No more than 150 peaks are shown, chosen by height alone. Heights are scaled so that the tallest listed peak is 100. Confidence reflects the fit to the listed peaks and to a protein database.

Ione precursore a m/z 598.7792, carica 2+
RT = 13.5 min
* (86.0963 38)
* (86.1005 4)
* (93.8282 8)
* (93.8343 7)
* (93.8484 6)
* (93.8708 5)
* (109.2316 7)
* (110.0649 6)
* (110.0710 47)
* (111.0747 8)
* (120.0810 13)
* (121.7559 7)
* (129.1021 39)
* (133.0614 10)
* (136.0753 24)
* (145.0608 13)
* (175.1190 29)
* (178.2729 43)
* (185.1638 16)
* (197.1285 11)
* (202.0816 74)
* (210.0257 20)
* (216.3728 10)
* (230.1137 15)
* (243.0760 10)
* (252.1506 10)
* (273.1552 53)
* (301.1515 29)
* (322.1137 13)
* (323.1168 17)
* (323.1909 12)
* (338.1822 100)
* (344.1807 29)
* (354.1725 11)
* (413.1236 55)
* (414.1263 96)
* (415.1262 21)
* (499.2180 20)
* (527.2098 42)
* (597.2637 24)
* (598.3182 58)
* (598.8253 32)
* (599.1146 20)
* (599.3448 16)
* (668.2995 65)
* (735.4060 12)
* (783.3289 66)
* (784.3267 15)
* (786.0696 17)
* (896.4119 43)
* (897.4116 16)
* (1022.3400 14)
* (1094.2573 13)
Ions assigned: 175.1190 (y1+ +R) | 338.1822 (y2+ +Y) | 668.2995 (y6+) | 783.3289 (y7+ +D) | 896.4119 (y8+ +L) | 145.0608 (b2+ +SG) | 202.0816 (b3+ +G) | 301.1515 (b4+ +V) | 273.1552 (a4+) | 86.0963 (L/I immonium) | 136.0753 (Y immonium) | 784.3267 (y7+ isotope) | 897.4116 (y8+ isotope)
Potential peptides:
#1 SGGVLDASGDYR | 99%
Formula: C49H77N15O20; Monoisotopic mass: 1195.5469 Da; Error: -2.6 ppm; Backbone bonds with an ion: 7 of 11; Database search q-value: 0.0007; Peptide ends: one end was not made by the enzyme; Residues the ladder does not order: S1-G2, A7-D10

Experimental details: The biological source of the sample is Homo sapiens. Conditioned media from leader and follower cultures; label-free LC-MS/MS proteomics on Orbitrap Fusion Lumos, searched against human UniProtKB/Swiss-Prot. Recorded for this sample: material: conditioned medium; strain: follower subpopulation. The protease here was trypsin. The fragmentation method was HCD, and the measurements were made on Thermo Orbitrap Fusion Lumos Tribrid.